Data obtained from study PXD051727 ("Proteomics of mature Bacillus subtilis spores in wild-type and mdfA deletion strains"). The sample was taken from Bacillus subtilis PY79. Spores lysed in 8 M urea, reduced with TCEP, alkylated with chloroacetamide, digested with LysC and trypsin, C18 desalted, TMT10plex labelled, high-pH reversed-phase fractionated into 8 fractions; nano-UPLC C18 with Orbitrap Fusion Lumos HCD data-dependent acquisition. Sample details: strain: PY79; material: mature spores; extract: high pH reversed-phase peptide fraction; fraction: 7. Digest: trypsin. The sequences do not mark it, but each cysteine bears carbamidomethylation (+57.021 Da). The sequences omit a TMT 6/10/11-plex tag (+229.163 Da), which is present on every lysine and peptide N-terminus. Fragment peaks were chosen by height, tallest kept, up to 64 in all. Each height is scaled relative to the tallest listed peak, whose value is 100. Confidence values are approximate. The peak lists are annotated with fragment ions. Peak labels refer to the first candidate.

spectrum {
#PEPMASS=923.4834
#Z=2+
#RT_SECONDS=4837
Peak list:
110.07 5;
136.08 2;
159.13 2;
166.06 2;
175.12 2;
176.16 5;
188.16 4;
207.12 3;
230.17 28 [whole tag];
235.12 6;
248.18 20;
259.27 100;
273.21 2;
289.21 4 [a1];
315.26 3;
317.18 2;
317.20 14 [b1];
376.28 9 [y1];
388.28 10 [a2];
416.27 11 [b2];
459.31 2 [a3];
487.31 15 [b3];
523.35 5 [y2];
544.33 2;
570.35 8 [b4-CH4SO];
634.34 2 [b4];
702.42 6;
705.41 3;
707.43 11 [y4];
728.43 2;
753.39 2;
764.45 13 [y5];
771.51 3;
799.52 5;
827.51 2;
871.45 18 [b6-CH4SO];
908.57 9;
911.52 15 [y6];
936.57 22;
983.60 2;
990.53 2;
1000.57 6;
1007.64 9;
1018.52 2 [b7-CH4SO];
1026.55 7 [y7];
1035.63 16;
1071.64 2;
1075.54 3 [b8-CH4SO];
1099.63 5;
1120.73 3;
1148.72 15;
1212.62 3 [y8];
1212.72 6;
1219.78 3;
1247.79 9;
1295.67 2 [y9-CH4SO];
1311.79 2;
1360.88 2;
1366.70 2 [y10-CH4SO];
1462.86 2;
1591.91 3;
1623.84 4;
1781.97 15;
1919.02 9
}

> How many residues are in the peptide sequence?
Peptide length = 12 residues.

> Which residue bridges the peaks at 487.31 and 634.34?
With a residue mass of 147.04, methionine (M) with oxidation matches the gap of 147.03.

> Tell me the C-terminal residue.
K, that is, lysine.

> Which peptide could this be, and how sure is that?
SVAM(ox)WDFGPSFK [0.99]